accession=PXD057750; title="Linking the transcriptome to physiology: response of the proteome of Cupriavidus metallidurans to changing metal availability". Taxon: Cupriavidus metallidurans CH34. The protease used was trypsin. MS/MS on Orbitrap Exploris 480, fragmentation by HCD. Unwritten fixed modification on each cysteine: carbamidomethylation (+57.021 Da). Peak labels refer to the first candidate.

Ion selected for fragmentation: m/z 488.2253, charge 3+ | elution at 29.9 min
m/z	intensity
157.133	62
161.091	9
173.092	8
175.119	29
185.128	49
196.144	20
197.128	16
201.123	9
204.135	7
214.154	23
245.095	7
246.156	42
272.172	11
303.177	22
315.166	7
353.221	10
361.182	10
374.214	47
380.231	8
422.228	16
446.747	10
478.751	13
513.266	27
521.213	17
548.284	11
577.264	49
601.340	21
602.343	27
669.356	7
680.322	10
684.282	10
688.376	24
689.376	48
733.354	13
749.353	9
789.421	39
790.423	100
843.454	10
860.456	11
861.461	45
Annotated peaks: 246.156 y2, 175.119 y1, 521.213 y4, 361.182 y3, 680.322 b6, 684.282 y5
Top candidate: KTYTADVYCN[Deamidated]AR (85%); alternatively another sequence or form (15%)
Mods: deamidation on N10
Formula: C62H95N17O22S
Calculated mass: 1461.6558 Da
Precursor error: -1.2 ppm
Share of listed intensity explained: 13%
Bond coverage: 6 of 11
Residues the ladder does not order: K1-D6